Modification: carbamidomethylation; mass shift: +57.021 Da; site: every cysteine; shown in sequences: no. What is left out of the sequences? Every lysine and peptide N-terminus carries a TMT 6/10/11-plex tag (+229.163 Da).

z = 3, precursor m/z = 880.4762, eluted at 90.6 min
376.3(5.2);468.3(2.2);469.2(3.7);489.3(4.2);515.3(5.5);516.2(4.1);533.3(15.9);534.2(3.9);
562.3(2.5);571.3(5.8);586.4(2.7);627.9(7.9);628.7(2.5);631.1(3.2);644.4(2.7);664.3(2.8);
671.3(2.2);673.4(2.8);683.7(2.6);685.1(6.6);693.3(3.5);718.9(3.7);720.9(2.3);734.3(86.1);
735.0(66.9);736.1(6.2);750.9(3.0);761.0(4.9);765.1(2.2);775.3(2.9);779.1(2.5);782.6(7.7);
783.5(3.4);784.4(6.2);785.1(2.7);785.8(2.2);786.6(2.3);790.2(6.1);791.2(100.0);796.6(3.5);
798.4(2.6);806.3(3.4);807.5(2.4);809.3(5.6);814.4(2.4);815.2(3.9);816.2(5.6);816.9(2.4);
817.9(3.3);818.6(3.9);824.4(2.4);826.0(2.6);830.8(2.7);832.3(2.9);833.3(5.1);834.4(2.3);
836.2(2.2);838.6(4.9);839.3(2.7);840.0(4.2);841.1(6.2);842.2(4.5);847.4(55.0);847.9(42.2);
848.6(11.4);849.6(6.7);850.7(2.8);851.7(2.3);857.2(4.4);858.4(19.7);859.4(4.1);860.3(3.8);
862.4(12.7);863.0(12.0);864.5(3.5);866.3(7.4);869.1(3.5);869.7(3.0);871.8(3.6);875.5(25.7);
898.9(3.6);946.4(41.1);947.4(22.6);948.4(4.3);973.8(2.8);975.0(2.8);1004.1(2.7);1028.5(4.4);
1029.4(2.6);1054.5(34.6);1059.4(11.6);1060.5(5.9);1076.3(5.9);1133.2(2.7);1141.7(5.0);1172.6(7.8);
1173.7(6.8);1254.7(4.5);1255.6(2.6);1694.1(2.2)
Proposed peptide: ADTNLGNILLNVLIAPNMPCTR (confident)
PTMs: only the fixed ones; Intensity explained: 54%; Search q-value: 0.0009; Source protein: Nuclear pore complex protein Nup50 (Nup50, Q9JIH2); Position in protein: 395-416; Protein's organism: Mus musculus; Observed mass: 2638.407 Da; Residues whose order the peaks leave open: A1-N7, N11-V12, P16-N17, P19-R22
Assignments:
a3	489.3
y4	533.3
y4 M+1	534.2
y5	664.3
y12++	693.3
b12++	734.3
b13++	791.2
b14++	847.4
y7-NH3	858.4
y7-NH3 M+1	859.4
y15++	863.0
y7	875.5
y8	946.4
y8 M+1	947.4
b8	1028.5
b8 M+1	1029.4
b18++	1054.5
y9	1059.4
y9 M+1	1060.5
b9	1141.7
y10	1172.6
b10	1254.7
b10 M+1	1255.6
b14	1694.1

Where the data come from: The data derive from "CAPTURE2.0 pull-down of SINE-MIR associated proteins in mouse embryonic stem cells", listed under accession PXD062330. Species sampled: Mus musculus. Sample conditions: strain: embryonic stem cells; material: cells; extract: CAPTURE2.0 biotin pull-down (biotinylated dCas9 with MIR-targeting sgRNAs). The peptides result from digestion with trypsin. Peptides were fragmented with CID and the spectra were recorded on Orbitrap Eclipse. Fragments were measured at unit resolution, so match them within 0.5 m/z.